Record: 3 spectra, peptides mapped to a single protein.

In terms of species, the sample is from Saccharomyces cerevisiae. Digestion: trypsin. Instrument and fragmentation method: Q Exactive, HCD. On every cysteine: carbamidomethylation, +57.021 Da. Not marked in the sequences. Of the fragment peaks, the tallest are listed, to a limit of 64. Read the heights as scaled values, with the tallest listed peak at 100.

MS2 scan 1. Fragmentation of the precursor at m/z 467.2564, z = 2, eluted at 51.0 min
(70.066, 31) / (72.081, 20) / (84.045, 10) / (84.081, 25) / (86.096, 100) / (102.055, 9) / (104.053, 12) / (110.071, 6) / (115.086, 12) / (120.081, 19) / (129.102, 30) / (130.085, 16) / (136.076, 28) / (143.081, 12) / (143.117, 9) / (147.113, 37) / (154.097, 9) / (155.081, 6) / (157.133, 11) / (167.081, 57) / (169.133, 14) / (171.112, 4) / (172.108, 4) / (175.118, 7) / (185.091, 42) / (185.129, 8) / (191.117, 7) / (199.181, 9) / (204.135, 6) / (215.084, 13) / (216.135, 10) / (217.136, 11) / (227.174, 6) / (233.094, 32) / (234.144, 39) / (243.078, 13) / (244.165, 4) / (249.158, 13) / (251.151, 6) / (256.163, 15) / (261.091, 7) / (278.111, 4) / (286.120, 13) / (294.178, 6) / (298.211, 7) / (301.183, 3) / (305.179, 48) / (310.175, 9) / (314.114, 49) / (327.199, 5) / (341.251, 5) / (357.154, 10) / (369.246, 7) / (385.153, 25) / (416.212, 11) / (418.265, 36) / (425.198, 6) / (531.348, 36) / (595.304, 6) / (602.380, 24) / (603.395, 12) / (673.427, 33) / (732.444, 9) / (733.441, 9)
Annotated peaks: imm. L/I (86.096); b3-H2O (314.114); y3 (305.179); y2 (234.144); y1 (147.113); y5 (531.348); y4 (418.265); y7 (673.427); a2 (233.094); y1-H2O (129.102); imm. K-NH3 (84.081); b4-H2O (385.153); y6 (602.380); y1-NH3 (130.085); internal AAL (256.163); b2-H2O (243.078); imm. M (104.053); internal AA-CO (115.086); internal AA (143.081); internal AL-CO (157.133); imm. E-H2O (84.045); y2-H2O (216.135); a1 (102.055); internal LI-CO (199.181); internal AL (185.129); b2 (261.091); internal ALI (298.211); internal AALI (369.246); internal LI (227.174)
Candidates:
- EMAALIASK | 99%

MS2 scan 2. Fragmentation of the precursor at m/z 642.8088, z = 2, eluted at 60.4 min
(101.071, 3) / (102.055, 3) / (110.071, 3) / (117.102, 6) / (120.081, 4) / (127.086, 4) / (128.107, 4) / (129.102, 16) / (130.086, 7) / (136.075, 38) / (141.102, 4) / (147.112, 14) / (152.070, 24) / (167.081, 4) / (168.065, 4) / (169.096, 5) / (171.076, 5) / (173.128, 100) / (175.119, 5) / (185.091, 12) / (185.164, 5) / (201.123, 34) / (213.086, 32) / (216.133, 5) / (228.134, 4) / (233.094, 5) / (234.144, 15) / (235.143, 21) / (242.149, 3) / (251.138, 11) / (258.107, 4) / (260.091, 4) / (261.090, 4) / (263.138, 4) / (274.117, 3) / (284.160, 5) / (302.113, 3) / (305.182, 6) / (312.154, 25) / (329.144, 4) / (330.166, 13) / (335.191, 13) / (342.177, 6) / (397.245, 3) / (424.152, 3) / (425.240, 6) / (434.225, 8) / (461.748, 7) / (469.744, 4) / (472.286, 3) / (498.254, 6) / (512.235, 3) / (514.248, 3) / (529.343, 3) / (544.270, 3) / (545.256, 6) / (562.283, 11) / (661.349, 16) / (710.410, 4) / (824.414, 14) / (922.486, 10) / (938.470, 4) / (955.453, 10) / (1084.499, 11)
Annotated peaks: a2 (173.128); imm. Y (136.075); b2 (201.123); b3-H2O (312.154); internal YV-CO (235.143); y6 (661.349); y1-H2O (129.102); y2 (234.144); y7 (824.414); y1 (147.112); b3 (330.166); y5 (562.283); y9 (1084.499); y8 (955.453); y4 (434.225); y1-NH3 (130.086); y3 (305.182); y5-NH3 (545.256); y2-H2O (216.133); internal EM-CO (233.094); internal EM (261.090); internal YV (263.138); internal QEA (329.144); internal VQ (228.134); internal QE (258.107); imm. E (102.055); y5-H2O (544.270); imm. Q (101.071); internal EMY (424.152)
Candidates:
- SIEMYVQEASK | 99%

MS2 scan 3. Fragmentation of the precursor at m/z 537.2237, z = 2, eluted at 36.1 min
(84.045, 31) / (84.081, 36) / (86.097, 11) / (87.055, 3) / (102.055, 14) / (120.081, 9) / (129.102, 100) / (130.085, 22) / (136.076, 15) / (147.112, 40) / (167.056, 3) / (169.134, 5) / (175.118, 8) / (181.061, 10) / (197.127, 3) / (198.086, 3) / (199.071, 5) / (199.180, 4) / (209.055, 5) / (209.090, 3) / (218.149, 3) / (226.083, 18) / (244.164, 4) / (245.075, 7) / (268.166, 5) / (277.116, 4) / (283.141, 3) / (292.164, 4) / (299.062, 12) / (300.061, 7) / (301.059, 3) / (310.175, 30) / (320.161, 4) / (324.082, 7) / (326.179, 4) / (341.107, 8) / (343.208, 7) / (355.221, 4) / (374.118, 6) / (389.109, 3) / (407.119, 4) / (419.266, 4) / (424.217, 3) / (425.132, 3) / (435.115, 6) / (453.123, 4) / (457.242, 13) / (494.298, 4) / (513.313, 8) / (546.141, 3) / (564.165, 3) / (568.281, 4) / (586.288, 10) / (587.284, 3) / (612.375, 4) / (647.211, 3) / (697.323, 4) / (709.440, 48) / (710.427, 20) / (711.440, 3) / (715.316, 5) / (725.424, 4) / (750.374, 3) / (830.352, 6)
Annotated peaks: y1-H2O (129.102); y1 (147.112); imm. K-NH3 (84.081); imm. E-H2O (84.045); y2 (310.175); y1-NH3 (130.085); b2-H2O (226.083); imm. Y (136.076); a1 (102.055); y3 (457.242); y4 (586.288); imm. F (120.081); b3-H2O (341.107); internal DEE (374.118); y6 (830.352); y4-H2O (568.281); y5-H2O (697.323); y2-H2O (292.164); imm. N (87.055)
Candidates:
- ENDEEFYK | 99%

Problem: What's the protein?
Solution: 26S proteasome regulatory subunit RPN2 (RPN2, P32565).

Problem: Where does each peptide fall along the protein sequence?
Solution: EMAALIASK (59-67), SIEMYVQEASK (105-115), ENDEEFYK (851-858).

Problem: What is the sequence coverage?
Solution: Residue count: 28 covered of 945 total (3%).